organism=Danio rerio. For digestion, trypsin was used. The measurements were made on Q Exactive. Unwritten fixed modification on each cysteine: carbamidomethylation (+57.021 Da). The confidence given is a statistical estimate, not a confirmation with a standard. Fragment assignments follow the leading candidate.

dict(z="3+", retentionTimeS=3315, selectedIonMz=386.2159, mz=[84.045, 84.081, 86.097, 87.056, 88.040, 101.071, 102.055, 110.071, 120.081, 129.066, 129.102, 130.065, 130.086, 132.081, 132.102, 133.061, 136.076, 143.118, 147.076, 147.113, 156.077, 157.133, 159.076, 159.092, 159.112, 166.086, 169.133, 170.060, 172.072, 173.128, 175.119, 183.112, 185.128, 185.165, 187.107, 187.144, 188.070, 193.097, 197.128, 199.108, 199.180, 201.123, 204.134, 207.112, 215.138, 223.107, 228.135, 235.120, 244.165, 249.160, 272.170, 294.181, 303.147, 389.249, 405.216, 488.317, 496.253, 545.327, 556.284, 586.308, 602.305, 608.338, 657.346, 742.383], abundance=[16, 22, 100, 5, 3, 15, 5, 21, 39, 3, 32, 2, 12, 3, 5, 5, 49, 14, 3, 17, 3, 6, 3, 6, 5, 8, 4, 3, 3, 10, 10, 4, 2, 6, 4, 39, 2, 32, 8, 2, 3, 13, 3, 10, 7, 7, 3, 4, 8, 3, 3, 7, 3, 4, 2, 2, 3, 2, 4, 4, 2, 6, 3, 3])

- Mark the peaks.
  86.097 -> immonium L/I, 187.144 -> a2, 129.102 -> y1-H2O, 84.081 -> immonium K-NH3, 110.071 -> immonium H, 147.113 -> y1, 130.086 -> y1-NH3, 197.128 -> b2-H2O, 215.138 -> b2, 87.056 -> immonium N, 187.107 -> y2-NH3, 556.284 -> y5, 204.134 -> y2, 742.383 -> y7

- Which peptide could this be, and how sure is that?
  * TILSSVTHNGK	0.98

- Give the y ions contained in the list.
  y1, y2, y5 and y7.

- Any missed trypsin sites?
  None present.

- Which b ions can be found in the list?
  b2.